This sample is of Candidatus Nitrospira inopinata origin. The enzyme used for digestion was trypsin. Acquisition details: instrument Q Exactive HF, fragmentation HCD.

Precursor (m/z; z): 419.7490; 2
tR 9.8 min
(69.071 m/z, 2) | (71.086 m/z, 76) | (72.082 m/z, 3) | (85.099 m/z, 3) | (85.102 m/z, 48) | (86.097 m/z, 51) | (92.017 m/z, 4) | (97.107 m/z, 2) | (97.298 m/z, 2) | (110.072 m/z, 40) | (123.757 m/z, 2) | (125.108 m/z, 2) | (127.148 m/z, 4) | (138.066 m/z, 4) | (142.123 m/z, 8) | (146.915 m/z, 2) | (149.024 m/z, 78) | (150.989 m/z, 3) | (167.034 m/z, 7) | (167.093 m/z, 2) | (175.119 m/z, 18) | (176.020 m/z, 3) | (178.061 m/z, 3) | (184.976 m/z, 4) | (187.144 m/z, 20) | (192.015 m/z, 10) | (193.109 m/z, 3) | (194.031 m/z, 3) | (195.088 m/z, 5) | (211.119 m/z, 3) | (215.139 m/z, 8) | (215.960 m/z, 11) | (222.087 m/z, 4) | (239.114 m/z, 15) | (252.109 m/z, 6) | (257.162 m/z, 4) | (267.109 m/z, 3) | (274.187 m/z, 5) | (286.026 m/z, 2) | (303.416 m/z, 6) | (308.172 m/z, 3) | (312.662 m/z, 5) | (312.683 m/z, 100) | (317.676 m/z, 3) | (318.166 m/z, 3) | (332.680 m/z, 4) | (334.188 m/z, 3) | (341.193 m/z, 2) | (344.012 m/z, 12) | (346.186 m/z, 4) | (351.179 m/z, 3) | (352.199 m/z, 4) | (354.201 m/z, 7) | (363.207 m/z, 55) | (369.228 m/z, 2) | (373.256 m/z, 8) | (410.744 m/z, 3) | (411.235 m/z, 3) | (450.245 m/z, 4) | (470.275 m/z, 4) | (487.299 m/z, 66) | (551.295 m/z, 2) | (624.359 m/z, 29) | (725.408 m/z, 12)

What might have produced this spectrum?
ITHNVVR
Conf.: almost certain

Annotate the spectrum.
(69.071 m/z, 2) [n/a] | (71.086 m/z, 76) [n/a] | (72.082 m/z, 3) [immonium V] | (85.099 m/z, 3) [n/a] | (85.102 m/z, 48) [n/a] | (86.097 m/z, 51) [immonium L/I] | (92.017 m/z, 4) [n/a] | (97.107 m/z, 2) [n/a] | (97.298 m/z, 2) [n/a] | (110.072 m/z, 40) [immonium H] | (123.757 m/z, 2) [n/a] | (125.108 m/z, 2) [n/a] | (127.148 m/z, 4) [n/a] | (138.066 m/z, 4) [n/a] | (142.123 m/z, 8) [n/a] | (146.915 m/z, 2) [n/a] | (149.024 m/z, 78) [n/a] | (150.989 m/z, 3) [n/a] | (167.034 m/z, 7) [n/a] | (167.093 m/z, 2) [n/a] | (175.119 m/z, 18) [y1] | (176.020 m/z, 3) [n/a] | (178.061 m/z, 3) [n/a] | (184.976 m/z, 4) [n/a] | (187.144 m/z, 20) [a2] | (192.015 m/z, 10) [n/a] | (193.109 m/z, 3) [n/a] | (194.031 m/z, 3) [n/a] | (195.088 m/z, 5) [n/a] | (211.119 m/z, 3) [TH-CO internal] | (215.139 m/z, 8) [b2] | (215.960 m/z, 11) [n/a] | (222.087 m/z, 4) [n/a] | (239.114 m/z, 15) [TH internal] | (252.109 m/z, 6) [HN internal] | (257.162 m/z, 4) [y2-NH3] | (267.109 m/z, 3) [n/a] | (274.187 m/z, 5) [y2] | (286.026 m/z, 2) [n/a] | (303.416 m/z, 6) [n/a] | (308.172 m/z, 3) [n/a] | (312.662 m/z, 5) [n/a] | (312.683 m/z, 100) [y5(2+)] | (317.676 m/z, 3) [n/a] | (318.166 m/z, 3) [n/a] | (332.680 m/z, 4) [n/a] | (334.188 m/z, 3) [b3-H2O] | (341.193 m/z, 2) [n/a] | (344.012 m/z, 12) [n/a] | (346.186 m/z, 4) [n/a] | (351.179 m/z, 3) [HNV internal] | (352.199 m/z, 4) [b3] | (354.201 m/z, 7) [y6-H2O(2+)] | (363.207 m/z, 55) [y6(2+)] | (369.228 m/z, 2) [n/a] | (373.256 m/z, 8) [y3] | (410.744 m/z, 3) [parent-H2O(2+)] | (411.235 m/z, 3) [parent-NH3(2+)] | (450.245 m/z, 4) [HNVV internal] | (470.275 m/z, 4) [y4-NH3] | (487.299 m/z, 66) [y4] | (551.295 m/z, 2) [n/a] | (624.359 m/z, 29) [y5] | (725.408 m/z, 12) [y6]

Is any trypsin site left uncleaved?
Zero.

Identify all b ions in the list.
b2 and b3.

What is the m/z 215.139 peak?
m/z 215.139 is labelled b2, which refers to the first 2 residues (IT), charge 1+.

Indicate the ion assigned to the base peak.
mz=312.683; ion=y5(2+); description=the last 5 residues (HNVVR), charge 2+